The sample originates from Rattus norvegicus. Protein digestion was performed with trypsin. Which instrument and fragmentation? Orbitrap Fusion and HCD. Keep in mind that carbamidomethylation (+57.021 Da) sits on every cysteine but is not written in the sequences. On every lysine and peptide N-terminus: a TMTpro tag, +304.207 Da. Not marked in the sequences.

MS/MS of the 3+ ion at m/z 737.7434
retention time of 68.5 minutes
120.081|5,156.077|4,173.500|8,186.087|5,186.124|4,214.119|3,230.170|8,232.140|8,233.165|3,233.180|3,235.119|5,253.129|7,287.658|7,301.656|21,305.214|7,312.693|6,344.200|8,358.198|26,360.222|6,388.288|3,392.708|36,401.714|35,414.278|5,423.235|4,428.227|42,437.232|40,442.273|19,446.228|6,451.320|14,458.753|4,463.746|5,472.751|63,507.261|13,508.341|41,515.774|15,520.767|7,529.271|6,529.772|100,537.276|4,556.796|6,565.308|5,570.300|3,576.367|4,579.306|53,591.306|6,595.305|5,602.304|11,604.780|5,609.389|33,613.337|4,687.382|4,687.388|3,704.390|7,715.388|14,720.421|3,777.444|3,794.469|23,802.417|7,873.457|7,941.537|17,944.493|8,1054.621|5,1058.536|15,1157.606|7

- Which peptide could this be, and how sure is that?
  * HCLSAANVIFGQTGK [almost certain]

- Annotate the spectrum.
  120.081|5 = imm(F),156.077|4 = ?,173.500|8 = ?,186.087|5 = AN internal,186.124|4 = NV-28 internal,214.119|3 = NV internal,230.170|8 = ?,232.140|8 = ?,233.165|3 = ?,233.180|3 = ?,235.119|5 = ?,253.129|7 = ?,287.658|7 = ?,301.656|21 = b2(2+),305.214|7 = intact tag,312.693|6 = ?,344.200|8 = ?,358.198|26 = b3(2+),360.222|6 = y4-18(2+),388.288|3 = ?,392.708|36 = b4-18(2+),401.714|35 = b4(2+),414.278|5 = a1,423.235|4 = ?,428.227|42 = b5-18(2+),437.232|40 = b5(2+),442.273|19 = b1,446.228|6 = ?,451.320|14 = y1,458.753|4 = ?,463.746|5 = b6-18(2+),472.751|63 = b6(2+),507.261|13 = ?,508.341|41 = y2,515.774|15 = ?,520.767|7 = b7-18(2+),529.271|6 = ?,529.772|100 = b7(2+),537.276|4 = ?,556.796|6 = ?,565.308|5 = ?,570.300|3 = b8-18(2+),576.367|4 = ?,579.306|53 = b8(2+),591.306|6 = ?,595.305|5 = ?,602.304|11 = b2,604.780|5 = ?,609.389|33 = y3,613.337|4 = ?,687.382|4 = ?,687.388|3 = a3,704.390|7 = ?,715.388|14 = b3,720.421|3 = y4-17,777.444|3 = y5-17,794.469|23 = y5,802.417|7 = b4,873.457|7 = b5,941.537|17 = y6,944.493|8 = b6,1054.621|5 = y7,1058.536|15 = b7,1157.606|7 = b8

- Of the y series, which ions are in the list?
  y1, y2, y3, y5, y6 and y7.

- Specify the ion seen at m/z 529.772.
  Ion: b7(2+). m/z: 529.772. Corresponds to the first 7 residues (HCLSAAN), charge 2+.

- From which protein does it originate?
  KIF-binding protein (Kifbp, Q4G074), residues 267 to 281.